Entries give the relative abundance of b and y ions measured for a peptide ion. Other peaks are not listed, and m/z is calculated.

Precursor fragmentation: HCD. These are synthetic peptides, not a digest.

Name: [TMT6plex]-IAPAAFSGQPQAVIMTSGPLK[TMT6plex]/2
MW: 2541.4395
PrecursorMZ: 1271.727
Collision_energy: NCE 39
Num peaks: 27
343.254 84 b1
376.276 53 y1
414.291 100 b2
489.360 3 y2
511.344 7 b3
582.381 29 b4
586.413 38 y3
643.434 47 y4
653.418 36 b5
730.466 34 y5
800.487 20 b6
831.514 29 y6
887.519 12 b7
944.540 12 b8
962.554 33 y7
1072.599 39 b9
1075.638 22 y8
1174.707 9 y9
1245.744 8 y10
1297.710 6 b11
1368.747 6 b12
1373.802 2 y11
1467.816 6 b13
1470.855 23 y12
1580.900 3 b14
1655.935 2 y14
1742.967 1 y15

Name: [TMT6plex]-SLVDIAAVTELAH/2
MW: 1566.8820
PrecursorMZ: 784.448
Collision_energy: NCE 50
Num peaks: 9
156.077 69 y1
227.114 12 y2
317.202 26 b1
430.286 25 b2
529.355 13 b3
644.382 100 b4
757.466 21 b5
828.503 16 b6
899.540 6 b7

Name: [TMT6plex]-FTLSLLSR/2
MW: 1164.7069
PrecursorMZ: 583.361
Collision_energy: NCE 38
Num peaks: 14
175.119 100 y1
262.151 16 y2
375.235 10 y3
377.239 40 b1
478.286 28 b2
488.319 8 y4
575.351 21 y5
591.370 31 b3
678.402 87 b4
688.435 14 y6
789.483 39 y7
791.486 72 b5
904.570 28 b6
991.603 16 b7

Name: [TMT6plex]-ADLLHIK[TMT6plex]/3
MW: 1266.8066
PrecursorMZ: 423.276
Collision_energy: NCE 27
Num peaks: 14
245.184 1 y2(2+)
301.207 1 b1
313.713 68 y3(2+)
370.255 4 y4(2+)
376.276 74 y1
390.234 72 b5(2+)
416.234 31 b2
426.797 12 y5(2+)
446.776 7 b6(2+)
489.360 100 y2
529.318 42 b3
626.419 17 y3
642.402 94 b4
779.461 4 b5

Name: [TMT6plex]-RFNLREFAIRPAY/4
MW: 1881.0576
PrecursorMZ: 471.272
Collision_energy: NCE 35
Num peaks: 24
182.081 81 y1
193.639 25 b1(2+)
253.118 12 y2
306.194 38 b5(3+)
324.195 19 b3(2+)
349.208 44 b6(3+)
350.171 44 y3
380.737 12 b4(2+)
398.231 19 b7(3+)
421.910 75 b8(3+)
458.788 6 b5(2+)
459.605 44 b9(3+)
511.639 19 b10(3+)
523.309 6 b6(2+)
561.806 12 y9(2+)
618.348 25 y10(2+)
619.356 100 y5
632.362 31 b8(2+)
675.370 25 y11(2+)
688.904 31 b9(2+)
690.393 56 y6
748.904 19 y12(2+)
837.462 31 y7
966.504 19 y8

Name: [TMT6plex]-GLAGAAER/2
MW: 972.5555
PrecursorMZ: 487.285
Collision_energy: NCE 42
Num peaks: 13
175.119 100 y1
287.192 23 b1
304.162 3 y2
375.199 4 y3
400.276 18 b2
446.236 3 y4
471.313 16 b3
503.257 10 y5
528.334 49 b4
574.294 12 y6
599.371 64 b5
670.409 30 b6
799.451 14 b7

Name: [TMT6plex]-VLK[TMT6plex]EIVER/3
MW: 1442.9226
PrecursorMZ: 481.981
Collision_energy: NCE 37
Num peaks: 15
175.119 82 y1
304.162 5 y2
329.239 19 b1
400.294 17 b3(2+)
403.230 6 y3
442.323 8 b2
464.815 100 b4(2+)
501.811 9 y6(2+)
516.314 21 y4
521.357 79 b5(2+)
558.353 32 y7(2+)
570.891 48 b6(2+)
635.413 72 b7(2+)
928.623 2 b4
1115.699 10 y7

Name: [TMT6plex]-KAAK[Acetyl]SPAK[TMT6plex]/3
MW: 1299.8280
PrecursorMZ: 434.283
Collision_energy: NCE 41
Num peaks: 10
272.686 29 y3(2+)
316.202 3 y4(2+)
376.276 100 y1
429.302 44 b2
447.313 78 y2
500.339 33 b3
544.366 76 y3
631.398 26 y4
670.445 8 b4
757.477 3 b5

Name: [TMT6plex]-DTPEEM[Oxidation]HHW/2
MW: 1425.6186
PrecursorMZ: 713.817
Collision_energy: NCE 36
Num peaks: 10
342.156 72 y2
345.197 23 b1
446.245 29 b2
479.215 9 y3
543.242 9 b7(2+)
611.772 8 b8(2+)
672.340 32 b4
801.383 100 b5
948.418 52 b6
1085.477 28 b7

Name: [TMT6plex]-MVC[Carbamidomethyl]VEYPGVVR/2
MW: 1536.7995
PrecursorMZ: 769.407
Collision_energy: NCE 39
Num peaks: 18
175.119 73 y1
274.187 8 y2
361.211 82 b1
373.256 3 y3
430.277 5 y4
460.279 48 b2
527.330 39 y5
620.310 51 b3
690.393 62 y6
719.378 33 b4
819.436 21 y7
848.421 100 b5
918.504 15 y8
1011.484 43 b6
1078.535 41 y9
1165.558 19 b8
1177.603 38 y10
1264.627 7 b9

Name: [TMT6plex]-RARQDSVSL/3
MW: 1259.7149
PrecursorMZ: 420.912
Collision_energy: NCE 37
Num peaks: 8
132.102 46 y1
219.134 35 y2
307.208 10 b3(2+)
386.271 2 b1
428.751 100 b5(2+)
472.267 54 b6(2+)
521.801 12 b7(2+)
565.317 6 b8(2+)

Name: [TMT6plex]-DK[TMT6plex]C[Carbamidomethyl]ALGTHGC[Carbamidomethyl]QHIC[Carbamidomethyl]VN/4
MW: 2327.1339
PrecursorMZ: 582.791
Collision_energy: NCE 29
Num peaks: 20
133.061 21 y1
345.197 6 b1
392.160 6 y3
447.917 7 b8(3+)
466.924 4 b9(3+)
467.265 5 b4(2+)
520.267 10 b10(3+)
523.807 2 b5(2+)
552.318 6 b6(2+)
562.953 15 b11(3+)
602.842 18 b7(2+)
608.640 100 b12(3+)
646.334 29 b13(3+)
671.371 5 b8(2+)
699.678 20 b14(3+)
732.701 3 b15(3+)
779.897 3 b10(2+)
843.926 11 b11(2+)
912.456 3 b12(2+)
987.414 3 y8